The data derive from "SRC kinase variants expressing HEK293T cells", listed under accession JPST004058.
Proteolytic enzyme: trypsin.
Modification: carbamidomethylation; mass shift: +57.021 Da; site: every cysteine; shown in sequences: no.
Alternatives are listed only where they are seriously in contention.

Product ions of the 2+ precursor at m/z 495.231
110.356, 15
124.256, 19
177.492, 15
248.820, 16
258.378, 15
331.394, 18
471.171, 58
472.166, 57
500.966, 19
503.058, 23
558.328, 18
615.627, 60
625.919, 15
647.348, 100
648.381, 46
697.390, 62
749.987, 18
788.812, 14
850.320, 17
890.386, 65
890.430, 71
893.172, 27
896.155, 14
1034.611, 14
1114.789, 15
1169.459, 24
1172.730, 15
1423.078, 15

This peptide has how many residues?
Number of residues: 7.

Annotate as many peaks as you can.
  647.348 y5
  890.386 y6
  471.171 b3

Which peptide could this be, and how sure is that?
  VY(+79.97)QMLQK, probability 0.85

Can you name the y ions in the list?
y5 and y6.

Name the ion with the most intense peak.
m/z 647.348 is identified as y5, representing the last 5 residues (QMLQK), charge 1+.

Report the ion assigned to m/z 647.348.
That peak, m/z 647.348, is y5: the last 5 residues (QMLQK), charge 1+.